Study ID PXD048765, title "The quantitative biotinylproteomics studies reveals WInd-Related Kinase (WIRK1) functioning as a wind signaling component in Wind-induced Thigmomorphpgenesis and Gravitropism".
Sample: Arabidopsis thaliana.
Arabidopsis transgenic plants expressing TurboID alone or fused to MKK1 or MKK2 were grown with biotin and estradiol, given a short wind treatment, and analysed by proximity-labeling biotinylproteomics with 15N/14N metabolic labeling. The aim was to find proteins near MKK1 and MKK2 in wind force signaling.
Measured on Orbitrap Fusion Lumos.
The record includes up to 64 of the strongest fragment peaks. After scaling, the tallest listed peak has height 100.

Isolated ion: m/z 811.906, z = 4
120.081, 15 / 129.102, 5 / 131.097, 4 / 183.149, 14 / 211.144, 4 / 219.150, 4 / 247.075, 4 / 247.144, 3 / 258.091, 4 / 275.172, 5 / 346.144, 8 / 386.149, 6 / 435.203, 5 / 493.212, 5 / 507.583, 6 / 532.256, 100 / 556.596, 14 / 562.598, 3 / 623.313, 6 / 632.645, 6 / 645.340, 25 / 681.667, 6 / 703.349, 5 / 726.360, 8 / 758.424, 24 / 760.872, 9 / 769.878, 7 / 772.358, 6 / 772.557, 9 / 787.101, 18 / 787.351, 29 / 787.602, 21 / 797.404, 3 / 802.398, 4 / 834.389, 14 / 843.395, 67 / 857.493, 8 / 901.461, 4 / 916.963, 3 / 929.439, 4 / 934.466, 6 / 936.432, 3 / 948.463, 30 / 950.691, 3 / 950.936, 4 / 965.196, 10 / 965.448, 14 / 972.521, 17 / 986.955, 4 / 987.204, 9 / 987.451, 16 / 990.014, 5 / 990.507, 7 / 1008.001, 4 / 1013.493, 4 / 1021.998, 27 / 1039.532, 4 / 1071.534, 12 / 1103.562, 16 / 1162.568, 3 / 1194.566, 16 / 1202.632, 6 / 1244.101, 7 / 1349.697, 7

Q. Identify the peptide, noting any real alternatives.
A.
1. KSEQDTLVHLGNESM[+15.9949]PLFVMDVIIPC[+57.0215]QK, probability 0.99

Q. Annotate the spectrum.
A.
y(4): 532.256
b(15)++: 843.395
b(17)++: 948.463
b(18)++: 1021.998
y(5): 645.340
y(6): 758.424
y(8): 972.521
b(21)++: 1194.566
y(9): 1103.562
F immonium: 120.081
b(15)-H2O++: 834.389
internal PL-CO: 183.149
b(19)++: 1071.534
b(14)-H2O++: 760.872
internal VMD: 346.144
y(7): 857.493
b(13)++: 726.360
b(14)++: 769.878
b(22)++: 1244.101
y(11): 1349.697
internal PC[+57.0215]Q: 386.149
b(18)+++: 681.667
y(10): 1202.632
b(17)+++: 632.645
internal FVMD: 493.212
internal PLFVMD: 703.349
y(2): 275.172
y(3): 435.203
y(1)-H2O: 129.102
internal PL: 211.144
b(7): 802.398
internal MD: 247.075
b(18)-NH3++: 1013.493
b(8): 901.461
internal FV-CO: 219.150
internal PC[+57.0215]: 258.091
b(15)+++: 562.598
internal FV: 247.144